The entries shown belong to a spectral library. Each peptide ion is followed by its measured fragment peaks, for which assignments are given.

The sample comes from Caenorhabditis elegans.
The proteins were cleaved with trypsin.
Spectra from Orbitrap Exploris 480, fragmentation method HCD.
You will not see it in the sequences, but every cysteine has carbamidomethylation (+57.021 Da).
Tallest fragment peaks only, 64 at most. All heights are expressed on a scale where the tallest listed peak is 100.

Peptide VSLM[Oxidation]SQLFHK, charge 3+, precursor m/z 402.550
120.08	15	F immonium
129.10	9	y1-18
130.09	14	y1-17
147.11	16	y1
159.11	50	a2
171.11	8	?
173.13	100	internal-SL-28
180.10	23	?
187.11	13	b2
197.13	8	?
201.12	26	internal-SL
216.10	8	internal-SQ
224.01	6	?
266.16	13	y2-18
284.17	32	y2
285.13	10	internal-FH
348.16	14	internal-SLM[Oxidation]
391.20	10	?
393.73	9	?
421.73	10	y7-64(2+)
431.24	22	y3
444.72	10	y7-18(2+)
453.73	23	y7(2+)
521.79	12	y9-64(2+)
522.30	8	?
544.32	21	y4
553.79	17	y9(2+)
554.29	9	?
563.33	9	?
594.79	7	?
618.32	15	?
673.39	11	?
696.33	7	?
756.60	8	?
759.41	63	y6
842.45	24	y7-64
906.45	29	y7
How sure: 99%

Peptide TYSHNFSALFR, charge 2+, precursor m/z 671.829
120.08	23	F immonium
122.54	21	?
175.12	32	y1
176.34	24	?
225.07	24	?
225.10	22	internal-SH
237.12	69	a2
241.63	21	?
245.83	19	?
252.25	21	?
253.97	20	?
330.12	21	?
389.24	32	?
406.84	25	?
496.26	72	y8(2+)
530.77	26	y9-18(2+)
539.77	59	y9(2+)
585.47	23	?
593.33	38	y5
740.41	50	y6
749.45	24	?
854.45	100	y7
896.94	22	?
1078.54	45	y9
How sure: 99%

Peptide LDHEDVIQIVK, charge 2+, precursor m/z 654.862
120.08	14	?
129.10	37	y1-18
130.09	19	y1-17
136.07	9	?
147.11	59	y1
156.08	6	?
175.12	20	?
185.16	7	?
186.12	16	?
201.12	10	a2
215.14	10	?
228.17	8	y2-18
231.10	13	?
242.15	8	internal-IQ
246.18	43	y2
253.09	9	internal-DH
267.11	10	internal-HE
314.15	8	?
341.22	13	internal-VIQ
342.14	7	?
344.09	10	?
348.17	8	b3-18
358.16	11	?
359.26	17	y3
366.18	25	b3
382.13	10	internal-DHE
415.16	21	?
442.30	9	?
443.15	14	?
467.22	6	b8-17(2+)
475.73	16	b8(2+)
487.32	8	y4
495.22	15	b4
505.24	8	?
540.80	100	y9(2+)
592.26	26	?
594.29	9	?
598.32	26	y10(2+)
600.40	9	y5
610.25	15	b5
615.34	8	?
637.32	7	?
638.34	9	?
645.85	27	p-18(2+)
670.34	16	?
691.30	7	b6-18
709.31	37	b6
722.35	9	?
732.32	22	?
751.36	10	?
796.32	25	?
803.36	23	?
804.38	7	b7-18
814.50	30	y7
822.39	30	b7
835.42	9	?
837.37	9	?
867.36	32	?
932.44	11	b8-18
943.54	41	y8
950.45	50	b8
1045.54	7	b9-18
1063.54	29	b9
1080.60	8	y9
How sure: 99%

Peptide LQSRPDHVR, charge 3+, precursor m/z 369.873
128.41	2	?
129.10	8	?
130.09	2	?
131.12	22	?
136.08	3	?
147.11	4	?
175.12	25	y1
206.13	3	y3(2+)
208.09	3	?
225.12	5	b2-17
227.11	5	?
242.15	6	b2
244.14	3	internal-SR
262.34	2	?
281.16	2	?
312.16	6	y5(2+)
326.17	4	?
326.50	3	?
411.24	33	y3
424.73	4	y7-18(2+)
425.22	5	y7-17(2+)
433.73	81	y7(2+)
456.22	10	internal-SRPD
475.25	3	?
480.24	5	?
480.74	10	?
486.28	3	?
488.76	21	y8-18(2+)
489.25	60	y8-17(2+)
497.76	100	y8(2+)
567.25	4	?
584.27	12	?
623.32	17	y5
721.33	4	?
820.39	4	?
1056.88	3	?
How sure: 99%

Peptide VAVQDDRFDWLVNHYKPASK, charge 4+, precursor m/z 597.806
129.10	16	y1-18
130.09	7	y1-17
133.04	10	?
143.12	47	a2
147.11	13	y1
159.09	6	W immonium
169.13	7	?
171.08	6	?
171.11	35	b2
197.13	7	?
199.07	21	?
202.08	4	?
228.13	11	?
234.14	6	y2
262.08	54	?
272.07	4	?
273.05	4	?
290.08	42	?
402.23	17	y4
415.73	7	y7(2+)
452.76	39	?
472.75	8	y8(2+)
494.30	6	?
522.28	5	y9(2+)
530.33	7	y5
586.33	4	?
588.29	10	?
609.32	8	?
625.98	7	y15(3+)
626.32	9	y15(3+) iso1
658.99	4	?
664.33	11	y16(3+)
671.86	4	y11(2+)
672.37	5	y11(2+) iso1
675.35	4	?
675.84	4	?
693.40	11	y6
701.34	17	?
701.67	10	?
702.35	6	?
707.01	30	y17(3+)
708.39	18	?
724.88	8	?
734.03	6	?
734.37	10	?
740.04	43	y18(3+)
758.05	11	?
759.39	4	?
763.72	38	y19(3+)
777.32	4	?
781.42	10	?
781.92	16	?
807.45	7	?
830.45	5	y7
859.43	5	?
876.38	6	?
904.51	100	?
944.48	12	y8
947.41	5	?
1046.50	4	?
1133.51	4	?
1175.52	4	?
1246.57	5	?
2374.85	4	?
How sure: 99%